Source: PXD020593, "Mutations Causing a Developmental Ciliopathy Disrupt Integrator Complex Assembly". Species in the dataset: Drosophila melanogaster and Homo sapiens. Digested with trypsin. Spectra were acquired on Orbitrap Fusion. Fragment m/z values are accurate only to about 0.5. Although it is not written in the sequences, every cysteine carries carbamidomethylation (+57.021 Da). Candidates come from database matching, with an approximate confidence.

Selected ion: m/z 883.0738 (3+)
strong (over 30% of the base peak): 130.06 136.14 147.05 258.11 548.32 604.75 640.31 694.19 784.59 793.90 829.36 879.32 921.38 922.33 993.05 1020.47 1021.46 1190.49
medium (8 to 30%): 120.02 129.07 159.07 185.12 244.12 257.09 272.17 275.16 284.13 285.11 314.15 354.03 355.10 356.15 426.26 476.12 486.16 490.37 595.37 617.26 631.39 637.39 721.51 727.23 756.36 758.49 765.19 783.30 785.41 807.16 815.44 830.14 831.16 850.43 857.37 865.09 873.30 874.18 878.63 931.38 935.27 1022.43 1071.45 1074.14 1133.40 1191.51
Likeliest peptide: HQVEHYWDLAYSGAVLEASTDQQ
Match confidence: 0.99
Calculated monoisotopic mass: 2646.1987 Da
From protein: Precursor RNA processing 3, isoform A (Prp3, Q9VW52)
Position in protein: 576-598
Organism: Drosophila melanogaster
Observed mass: 2646.200 Da
Interpreted peaks: 129.07 [y1-18]; 136.14 [imm Y]; 147.05 [y1]; 159.07 [imm W]; 257.09 [y2-18]; 275.16 [y2]; 548.32 [b8^2]; 604.75 [b9^2]; 631.39 [b5]; 640.31 [b10^2]; 756.36 [b12-18^2]; 793.90 [b13^2]; 829.36 [b14^2]; 873.30 [y8-18]; 879.32 [b15^2]; 1190.49 [b9-18]